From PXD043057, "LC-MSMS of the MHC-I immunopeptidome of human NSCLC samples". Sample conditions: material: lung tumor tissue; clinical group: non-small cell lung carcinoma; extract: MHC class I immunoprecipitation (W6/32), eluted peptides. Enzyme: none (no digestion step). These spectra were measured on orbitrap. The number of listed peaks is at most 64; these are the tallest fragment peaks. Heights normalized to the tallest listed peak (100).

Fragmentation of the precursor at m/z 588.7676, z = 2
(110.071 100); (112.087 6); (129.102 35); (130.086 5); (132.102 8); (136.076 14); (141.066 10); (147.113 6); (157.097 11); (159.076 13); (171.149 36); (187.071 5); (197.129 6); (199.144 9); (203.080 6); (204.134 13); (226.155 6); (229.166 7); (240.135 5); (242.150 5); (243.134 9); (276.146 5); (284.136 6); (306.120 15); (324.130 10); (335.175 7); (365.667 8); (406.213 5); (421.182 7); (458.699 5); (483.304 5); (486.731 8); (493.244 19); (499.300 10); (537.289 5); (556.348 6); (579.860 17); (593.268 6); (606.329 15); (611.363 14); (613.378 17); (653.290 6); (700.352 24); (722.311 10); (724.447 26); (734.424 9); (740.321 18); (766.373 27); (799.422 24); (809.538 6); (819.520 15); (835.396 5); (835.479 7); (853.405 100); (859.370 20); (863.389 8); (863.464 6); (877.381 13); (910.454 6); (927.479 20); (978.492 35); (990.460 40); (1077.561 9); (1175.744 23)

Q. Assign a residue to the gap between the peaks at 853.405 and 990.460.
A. Observed difference: 137.055. Matching residue: histidine (H). Residue mass: 137.059.

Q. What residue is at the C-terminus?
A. Leucine or isoleucine, L/I.

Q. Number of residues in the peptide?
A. The peptide has 10 residues.

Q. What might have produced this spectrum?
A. GEHSGRYEEL
ID confidence: 0.99

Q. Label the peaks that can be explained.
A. y1 = 132.102, y6 = 766.373, y7 = 853.405, y8 = 990.460, b2 = 187.071, b3 = 324.130, b8(2+) = 458.699, y2-18 = 243.134, y7-18 = 835.396, y8-18(2+) = 486.731, b3-18 = 306.120, a2 = 159.076, imm(H) = 110.071, imm(R-17) = 112.087, imm(Y) = 136.076
Probably co-isolated: VVDEKISAMGK (2+), giving y1 = 147.113, b2 = 199.144, y2 = 204.134, y3 = 335.175, y4 = 406.213, y5 = 493.244, y6 = 606.329, y7 = 734.424, y8 = 863.464, y9 = 978.492, y10 = 1077.561